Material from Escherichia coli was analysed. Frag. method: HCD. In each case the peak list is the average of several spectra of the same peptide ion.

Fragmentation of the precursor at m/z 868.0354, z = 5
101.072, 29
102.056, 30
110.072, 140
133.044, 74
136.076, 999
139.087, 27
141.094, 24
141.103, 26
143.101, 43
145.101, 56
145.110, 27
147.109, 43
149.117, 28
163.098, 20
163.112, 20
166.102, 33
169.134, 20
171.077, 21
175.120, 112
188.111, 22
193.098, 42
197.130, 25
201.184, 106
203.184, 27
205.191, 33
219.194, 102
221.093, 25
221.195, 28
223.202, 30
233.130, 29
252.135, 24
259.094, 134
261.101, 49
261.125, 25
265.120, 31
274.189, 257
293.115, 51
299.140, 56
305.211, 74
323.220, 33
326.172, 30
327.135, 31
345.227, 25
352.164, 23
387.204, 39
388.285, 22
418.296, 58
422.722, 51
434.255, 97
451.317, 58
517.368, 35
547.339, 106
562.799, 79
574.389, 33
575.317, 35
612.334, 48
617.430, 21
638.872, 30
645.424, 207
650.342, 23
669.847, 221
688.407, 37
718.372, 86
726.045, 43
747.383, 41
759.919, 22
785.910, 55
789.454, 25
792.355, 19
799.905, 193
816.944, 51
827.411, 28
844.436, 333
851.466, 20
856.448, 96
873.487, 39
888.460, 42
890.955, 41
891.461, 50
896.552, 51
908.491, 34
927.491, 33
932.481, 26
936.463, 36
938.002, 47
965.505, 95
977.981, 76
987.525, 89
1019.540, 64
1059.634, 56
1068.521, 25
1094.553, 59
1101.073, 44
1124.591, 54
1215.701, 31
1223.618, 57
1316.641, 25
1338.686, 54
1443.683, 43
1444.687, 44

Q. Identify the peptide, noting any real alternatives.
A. [iTRAQ8plex]-EIPDEVHVDPYLC[Carbamidomethyl]TYYYEINNQK[iTRAQ8plex]PPFNDVR
Estimated confidence: almost certain
Other candidates: nothing close

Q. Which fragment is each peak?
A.
imm(Y)	136.076
y7	844.436
y2	274.189
b9²⁺	669.847
b11²⁺	799.905
imm(H)	110.072
y1	175.120
b2	547.339
b1	434.255
b12²⁺	856.448
b6	987.525
b10²⁺	718.372
b7²⁺	562.799
b14-H2O²⁺	977.981
tag ion	305.211
imm(C(cam))	133.044
y14²⁺	1019.540
internal YY-CO	299.140
b7	1124.591
b9	1338.686
y7²⁺	422.722
internal YE	293.115
y11²⁺	816.944
b8²⁺	612.334
y13²⁺	938.002
y15²⁺	1101.073
b5	888.460
y6	747.383
y12²⁺	873.487
b13²⁺	936.463
internal TY	265.120
internal YY	327.135
imm(E)	102.056
y8²⁺	638.872
internal IPD	326.172
imm(Q)	101.072
internal PY-CO	233.130
y7-NH3	827.411
b15²⁺	1068.521
internal PY	261.125
b27³⁺	1316.641
internal NNQK[iTRAQ8plex]	789.454
y4²⁺	252.135
internal HVD	352.164
y10²⁺	759.919

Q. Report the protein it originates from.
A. Periplasmic oligopeptide-binding protein OppA (oppA, P23843), residues 285 to 314.